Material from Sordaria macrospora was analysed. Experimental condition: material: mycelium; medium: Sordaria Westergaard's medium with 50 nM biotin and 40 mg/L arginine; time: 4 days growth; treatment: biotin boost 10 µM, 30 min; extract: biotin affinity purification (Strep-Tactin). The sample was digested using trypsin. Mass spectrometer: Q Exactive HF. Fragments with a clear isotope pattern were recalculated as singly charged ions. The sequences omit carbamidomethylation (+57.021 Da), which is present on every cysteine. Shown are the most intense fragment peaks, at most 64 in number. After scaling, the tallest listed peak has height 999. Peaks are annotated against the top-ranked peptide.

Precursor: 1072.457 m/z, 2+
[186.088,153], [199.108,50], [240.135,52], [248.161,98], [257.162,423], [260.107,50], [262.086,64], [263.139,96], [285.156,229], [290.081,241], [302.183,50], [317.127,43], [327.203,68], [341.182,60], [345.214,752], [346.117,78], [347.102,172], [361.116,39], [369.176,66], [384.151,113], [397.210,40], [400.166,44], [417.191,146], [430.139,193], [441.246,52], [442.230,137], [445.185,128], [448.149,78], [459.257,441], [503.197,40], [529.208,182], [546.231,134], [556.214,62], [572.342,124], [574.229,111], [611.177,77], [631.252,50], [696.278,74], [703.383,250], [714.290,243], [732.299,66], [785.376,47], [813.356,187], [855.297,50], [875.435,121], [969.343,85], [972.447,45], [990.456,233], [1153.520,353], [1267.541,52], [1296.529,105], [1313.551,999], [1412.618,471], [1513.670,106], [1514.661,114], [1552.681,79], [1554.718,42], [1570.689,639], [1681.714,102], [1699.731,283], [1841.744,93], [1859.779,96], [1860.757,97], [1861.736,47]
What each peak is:
ion	m/z
y2	248.16
y3	345.21
y4	459.26
y5	572.34
y6	703.38
y8	875.44
y9	990.46
y10	1153.52
y11	1313.55
y12	1412.62
y13	1513.67
y14	1570.69
y15	1699.73
y16	1859.78
b3	186.09
b4	285.16
b5	445.19
b6	574.23
b7	631.25
b8	732.30
y3-H2O	327.20
y4-H2O	441.25
y4-NH3	442.23
y9-H2O	972.45
y11-NH3	1296.53
y14-H2O	1552.68
y15-H2O	1681.71
y16-H2O	1841.74
b6-H2O	556.21
b8-H2O	714.29
b9-H2O	813.36
a4	257.16
a5	417.19
a6	546.23
PT internal	199.11
VC internal	260.11
CE-CO internal	262.09
CE internal	290.08
GVC internal	317.13
CEG internal	347.10
CEGT internal	448.15
y13 iso1	1514.66
Candidate sequences:
1. AGGVCEGTVCYS[Formyl]GDMLNPTK | good
Modified residues: formylation on S12 | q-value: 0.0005 | Precursor neutral mass: 2142.899 Da